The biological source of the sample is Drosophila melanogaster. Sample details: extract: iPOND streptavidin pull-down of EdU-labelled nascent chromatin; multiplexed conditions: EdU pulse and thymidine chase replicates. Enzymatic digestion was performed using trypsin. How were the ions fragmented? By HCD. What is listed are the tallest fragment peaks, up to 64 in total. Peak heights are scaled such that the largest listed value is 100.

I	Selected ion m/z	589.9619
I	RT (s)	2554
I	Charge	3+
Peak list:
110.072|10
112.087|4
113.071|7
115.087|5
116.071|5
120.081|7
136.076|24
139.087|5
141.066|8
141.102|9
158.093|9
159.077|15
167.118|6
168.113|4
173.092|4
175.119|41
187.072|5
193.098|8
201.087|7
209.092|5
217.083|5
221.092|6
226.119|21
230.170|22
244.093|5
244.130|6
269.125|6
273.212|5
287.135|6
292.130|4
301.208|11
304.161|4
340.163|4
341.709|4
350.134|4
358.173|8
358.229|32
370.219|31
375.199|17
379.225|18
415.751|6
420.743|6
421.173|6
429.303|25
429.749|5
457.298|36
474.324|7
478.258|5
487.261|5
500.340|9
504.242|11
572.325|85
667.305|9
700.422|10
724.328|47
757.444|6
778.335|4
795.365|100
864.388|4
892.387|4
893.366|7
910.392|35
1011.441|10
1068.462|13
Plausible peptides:
- AGVDK(tmt)GTDAGYEAER (confidence 99%)
Mods: a TMT 6/10/11-plex tag on K5
Mass error: +0.0 ppm
Intensity explained: 63%
Bonds covered: 10 of 14
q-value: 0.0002
Protein: Trifunctional enzyme subunit alpha, mitochondrial (Mtpalpha, Q9V397)
Residues: 322-336
Peak assignments:
- imm. R-NH3, 112.09
- imm. Y, 136.08
- int. GT-H2O, 141.07
- y1-NH3+, 158.09
- int. GT, 159.08
- int. EA-CO, 173.09
- y1+, 175.12
- int. DA, 187.07
- int. GY-CO, 193.10
- int. EA, 201.09
- int. TD, 217.08
- int. GY, 221.09
- whole tag, 230.17
- int. DAG, 244.09
- y2-NH3+, 287.14
- int. AGY, 292.13
- y2+, 304.16
- b5-H2O++, 341.71
- int. GYE, 350.13
- y3-NH3+, 358.17
- b6-H2O++, 370.22
- y3+, 375.20
- b6++, 379.23
- b7-H2O++, 420.74
- int. AGYE, 421.17
- b7++, 429.75
- b8-H2O++, 478.26
- b8++, 487.26
- y4+, 504.24
- y5+, 667.31
- b5+, 700.42
- y6+, 724.33
- b6+, 757.44
- y7-NH3+, 778.34
- y7+, 795.37
- y8-H2O+, 892.39
- y8-NH3+, 893.37
- y8+, 910.39
- y9+, 1011.44
- y10+, 1068.46